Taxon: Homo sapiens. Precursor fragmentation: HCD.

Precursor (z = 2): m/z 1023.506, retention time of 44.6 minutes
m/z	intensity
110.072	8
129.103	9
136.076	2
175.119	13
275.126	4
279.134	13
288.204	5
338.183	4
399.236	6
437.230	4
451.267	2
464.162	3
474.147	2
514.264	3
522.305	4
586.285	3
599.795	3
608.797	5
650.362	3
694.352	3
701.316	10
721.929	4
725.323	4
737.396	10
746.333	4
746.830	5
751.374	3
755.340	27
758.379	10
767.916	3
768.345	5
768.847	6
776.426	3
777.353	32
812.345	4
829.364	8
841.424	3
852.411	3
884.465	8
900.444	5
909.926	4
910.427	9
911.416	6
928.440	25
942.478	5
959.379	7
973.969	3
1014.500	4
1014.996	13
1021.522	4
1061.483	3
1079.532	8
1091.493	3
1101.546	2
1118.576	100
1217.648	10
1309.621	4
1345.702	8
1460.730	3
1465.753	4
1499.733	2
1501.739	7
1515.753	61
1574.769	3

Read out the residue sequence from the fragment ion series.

The precursor at m/z 1023.506 with charge 2+ has a neutral mass of 2044.997 Da.

Beginning at water plus a proton (19.018), read the y ions from the C-terminus:
y1 175.119: +156.101 = R
y2 338.183: +163.064 = Y
y3 451.267: +113.084 = L/I
y4 522.305: +71.038 = A
y5 650.362: +128.057 = Q
y6 737.396: +87.034 = S
y7 884.465: +147.069 = F
y8 1021.522: +137.057 = H
y9 1118.576: +97.054 = P
y10 1217.648: +99.072 = V
y11 1345.702: +128.054 = Q
y12 1460.730: +115.028 = D
y13 1574.769: +114.039 = N
Beyond the last y ion, up to the whole peptide (MH+): 471.24 = a stretch that the mass alone does not identify

With a proton (1.007) as the starting point, the b ladder from the N-terminus reads:
b? 586.285: +585.278 = a stretch that the mass alone does not identify
b? 701.316: +115.031 = D
b? 829.364: +128.048 = Q
b? 928.440: +99.076 = V
b? 1309.621: +381.181 = a stretch that the mass alone does not identify

That gives [471.24]NDQVPHFSQALYR; these steps do not settle the rest. Each L may be isoleucine.

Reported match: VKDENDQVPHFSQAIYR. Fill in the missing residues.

VKDE weighs 471.233, for the gap of 471.24.
The peptide's calculated mass is 2044.997 Da.

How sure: 0.99
Assigned peaks:
175.12  y_1
338.18  y_2
451.27  y_3
522.31  y_4
650.36  y_5
737.40  y_6
884.47  y_7
1021.52  y_8
1118.58  y_9
1217.65  y_10
1345.70  y_11
1460.73  y_12
1574.77  y_13
852.41  y_14^2
909.93  y_15^2
973.97  y_16^2
586.29  b_5
701.32  b_6
829.36  b_7
928.44  b_8
1309.62  b_11
1101.55  y_9-NH3
812.35  b_7-NH3
910.43  b_8-H2O
911.42  b_8-NH3
900.44  a_8
1014.50  p-H2O^2
1015.00  p-NH3^2
474.15  internal DEND
110.07  imm(H)
136.08  imm(Y)